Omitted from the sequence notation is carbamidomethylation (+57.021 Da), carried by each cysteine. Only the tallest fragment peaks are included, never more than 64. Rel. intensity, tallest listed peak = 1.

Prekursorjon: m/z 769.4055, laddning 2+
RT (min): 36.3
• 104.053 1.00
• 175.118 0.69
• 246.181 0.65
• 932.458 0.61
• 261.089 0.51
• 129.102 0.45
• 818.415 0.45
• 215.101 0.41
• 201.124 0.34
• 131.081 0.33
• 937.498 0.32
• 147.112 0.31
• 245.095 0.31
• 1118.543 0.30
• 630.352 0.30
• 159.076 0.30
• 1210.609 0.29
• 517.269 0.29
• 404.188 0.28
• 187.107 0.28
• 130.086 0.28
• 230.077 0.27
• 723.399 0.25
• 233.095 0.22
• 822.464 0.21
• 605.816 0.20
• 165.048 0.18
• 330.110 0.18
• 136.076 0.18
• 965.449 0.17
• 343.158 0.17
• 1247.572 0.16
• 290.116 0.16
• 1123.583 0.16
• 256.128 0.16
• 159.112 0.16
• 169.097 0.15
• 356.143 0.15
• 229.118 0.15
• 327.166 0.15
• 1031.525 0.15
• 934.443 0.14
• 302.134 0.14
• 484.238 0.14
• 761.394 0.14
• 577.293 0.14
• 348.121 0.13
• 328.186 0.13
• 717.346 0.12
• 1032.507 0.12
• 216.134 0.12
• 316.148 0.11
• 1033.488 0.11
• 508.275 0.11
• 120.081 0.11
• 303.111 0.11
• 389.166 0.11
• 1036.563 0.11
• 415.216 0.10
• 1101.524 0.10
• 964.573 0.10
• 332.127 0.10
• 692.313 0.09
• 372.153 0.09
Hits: no confident match

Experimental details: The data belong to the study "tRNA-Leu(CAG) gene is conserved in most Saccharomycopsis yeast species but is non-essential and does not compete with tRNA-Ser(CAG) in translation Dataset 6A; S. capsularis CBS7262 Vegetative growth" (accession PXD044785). The sample was taken from Saccharomycopsis capsularis. The study asks whether the conserved tRNA-Leu(CAG) gene in Saccharomycopsis yeasts causes CUG codons to be translated as leucine, particularly during sporulation. This dataset profiles the proteome of vegetatively grown S. capsularis CBS7262. One sample was analysed as a fractionated digest and as a whole cell lysate, to check CUG codon translation by mass spectrometry. Cells scraped from YPD agar; Preomics iST lysis, LysC/trypsin digestion, optional iST column fractionation; C18 nanoLC (60 min for fractions, 180 min for whole lysate) on Q Exactive, DDA top-12 HCD. Conditions of this sample: strain: CBS7262; material: cells; time: vegetative growth, 3 days; medium: YPD agar. Proteolysis was carried out with trypsin. Fragmentation by HCD; spectra measured on Q Exactive.